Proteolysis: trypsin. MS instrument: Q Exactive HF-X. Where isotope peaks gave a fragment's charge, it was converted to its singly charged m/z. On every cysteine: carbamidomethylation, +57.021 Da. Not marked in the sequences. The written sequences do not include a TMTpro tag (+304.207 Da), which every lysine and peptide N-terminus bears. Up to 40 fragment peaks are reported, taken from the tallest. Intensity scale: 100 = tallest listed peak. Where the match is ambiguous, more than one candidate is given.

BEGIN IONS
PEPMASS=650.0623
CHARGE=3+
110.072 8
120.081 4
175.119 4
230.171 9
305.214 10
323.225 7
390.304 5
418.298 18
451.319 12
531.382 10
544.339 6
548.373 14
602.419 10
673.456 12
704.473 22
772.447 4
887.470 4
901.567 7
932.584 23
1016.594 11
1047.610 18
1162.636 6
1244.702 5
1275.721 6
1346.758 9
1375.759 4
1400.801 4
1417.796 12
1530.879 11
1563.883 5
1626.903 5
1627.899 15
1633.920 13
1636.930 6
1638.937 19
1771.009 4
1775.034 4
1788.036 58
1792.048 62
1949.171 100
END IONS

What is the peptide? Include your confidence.
LLAAIDDLDRPK
P(correct): 99%

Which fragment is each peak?
| m/z | ion |
|---|---|
| 305.214 | tag ion |
| 390.304 | a1 |
| 418.298 | b1 |
| 451.319 | y1 |
| 531.382 | b2 |
| 548.373 | y2 |
| 602.419 | b3 |
| 673.456 | b4 |
| 704.473 | y3 |
| 901.567 | b6 |
| 932.584 | y5 |
| 1016.594 | b7 |
| 1047.610 | y6 |
| 1162.636 | y7 |
| 1244.702 | b9 |
| 1275.721 | y8 |
| 1346.758 | y9 |
| 1400.801 | b10 |
| 1417.796 | y10 |
| 1530.879 | y11 |

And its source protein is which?
Syndetin isoform X1 (VPS50, A0A9F2KVS3), residues 952 to 963.

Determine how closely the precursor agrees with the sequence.
The deviation from the calculated m/z of 650.0623 is 0.0 ppm.

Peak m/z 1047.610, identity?
m/z 1047.610 corresponds to y6, i.e. the last 6 residues (DLDRPK), charge 1+.

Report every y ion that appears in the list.
y1, y2, y3, y5, y6, y7, y8, y9, y10 and y11.